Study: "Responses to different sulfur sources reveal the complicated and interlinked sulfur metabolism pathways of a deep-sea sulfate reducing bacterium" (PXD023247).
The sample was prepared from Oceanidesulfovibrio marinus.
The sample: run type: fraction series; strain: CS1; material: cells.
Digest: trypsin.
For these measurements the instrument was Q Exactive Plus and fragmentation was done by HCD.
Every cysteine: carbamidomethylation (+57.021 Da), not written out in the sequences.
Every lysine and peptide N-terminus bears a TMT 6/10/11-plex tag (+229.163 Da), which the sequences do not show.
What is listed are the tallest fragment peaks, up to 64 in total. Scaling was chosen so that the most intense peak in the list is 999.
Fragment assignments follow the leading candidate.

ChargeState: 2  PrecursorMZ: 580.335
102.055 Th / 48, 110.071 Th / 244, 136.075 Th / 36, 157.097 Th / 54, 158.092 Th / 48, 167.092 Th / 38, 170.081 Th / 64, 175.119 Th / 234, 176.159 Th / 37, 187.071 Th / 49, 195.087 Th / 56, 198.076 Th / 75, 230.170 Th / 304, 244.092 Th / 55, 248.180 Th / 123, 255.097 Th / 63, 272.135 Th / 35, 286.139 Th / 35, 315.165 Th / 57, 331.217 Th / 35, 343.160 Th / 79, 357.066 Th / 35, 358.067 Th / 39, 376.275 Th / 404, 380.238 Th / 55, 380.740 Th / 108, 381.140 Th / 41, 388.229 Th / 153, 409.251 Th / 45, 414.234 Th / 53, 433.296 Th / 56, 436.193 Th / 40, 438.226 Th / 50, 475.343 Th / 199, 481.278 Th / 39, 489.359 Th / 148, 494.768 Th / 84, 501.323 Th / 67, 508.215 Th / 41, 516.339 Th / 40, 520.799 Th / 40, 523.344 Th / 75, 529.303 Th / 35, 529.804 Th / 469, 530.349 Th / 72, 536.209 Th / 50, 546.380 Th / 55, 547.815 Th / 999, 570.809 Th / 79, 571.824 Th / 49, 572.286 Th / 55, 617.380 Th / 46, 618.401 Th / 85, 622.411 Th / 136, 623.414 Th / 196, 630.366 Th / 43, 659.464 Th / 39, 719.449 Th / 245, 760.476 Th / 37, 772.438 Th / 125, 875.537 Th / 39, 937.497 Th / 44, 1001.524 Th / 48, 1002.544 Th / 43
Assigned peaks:
m/z 175.119: y1
m/z 388.229: y3
m/z 331.217: b1
m/z 501.323: b3
m/z 772.438: b6
m/z 158.092: y1-NH3
m/z 272.135: y2-NH3
m/z 571.824: parent-NH3++
m/z 230.170: whole tag
Match: TGLGVDVNR (highly likely)
Modified residues: only the fixed ones
Monoisotopic mass: 1158.6560 Da
Matched intensity: 16%
Cleavages seen: 4 of 8
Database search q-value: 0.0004
From protein: DNA repair protein RadA (radA, A0A6P1ZJL0)
Protein positions: 332-340